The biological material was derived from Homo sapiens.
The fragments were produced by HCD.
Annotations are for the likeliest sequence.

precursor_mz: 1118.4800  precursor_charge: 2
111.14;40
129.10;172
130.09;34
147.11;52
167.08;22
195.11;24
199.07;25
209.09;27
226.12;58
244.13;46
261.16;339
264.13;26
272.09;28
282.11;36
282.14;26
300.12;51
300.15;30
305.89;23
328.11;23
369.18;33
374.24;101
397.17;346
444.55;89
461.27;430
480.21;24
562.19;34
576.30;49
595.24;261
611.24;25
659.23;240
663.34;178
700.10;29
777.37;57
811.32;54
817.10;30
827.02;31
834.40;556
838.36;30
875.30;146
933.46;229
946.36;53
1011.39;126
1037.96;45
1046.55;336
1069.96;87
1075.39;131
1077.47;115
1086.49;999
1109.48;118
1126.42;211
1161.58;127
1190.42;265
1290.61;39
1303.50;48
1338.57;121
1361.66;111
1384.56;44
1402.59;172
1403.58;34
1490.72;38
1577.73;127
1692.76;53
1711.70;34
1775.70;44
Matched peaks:
- y1, 147.11
- y2, 261.16
- y3, 374.24
- y4, 461.27
- y5, 576.30
- y6, 663.34
- y7, 777.37
- y8, 834.40
- y9, 933.46
- y10, 1046.55
- y11, 1161.58
- y12, 1290.61
- y13, 1361.66
- y14, 1490.72
- y15, 1577.73
- y16, 1692.76
- y20(2+), 1069.96
- b2, 195.11
- b3, 282.14
- b4, 397.17
- b6, 659.23
- b8, 875.30
- b9, 946.36
- b10, 1075.39
- b11, 1190.42
- b12, 1303.50
- b13, 1402.59
- b17, 1775.70
- y1-18, 129.10
- y1-17, 130.09
- y2-17, 244.13
- y16-17(2+), 838.36
- y20-64(2+), 1037.96
- b3-18, 264.13
- b6-64, 595.24
- b8-64, 811.32
- b10-64, 1011.39
- b11-64, 1126.42
- b13-64, 1338.57
- b13-18, 1384.56
- b17-64, 1711.70
- a4, 369.18
- prec-64(2+), 1086.49
- prec-18(2+), 1109.48
- internal PSD-18, 282.11
- internal PSD, 300.12
First choice: PPSDM[Oxidation]DSEAEDLVGNSDSLNK 99%
Calculated monoisotopic mass: 2234.9485 Da
Error: -1.4 ppm
Matched intensity: 91%
Backbone bonds with an ion: 20 of 20
Protein's organism: Homo sapiens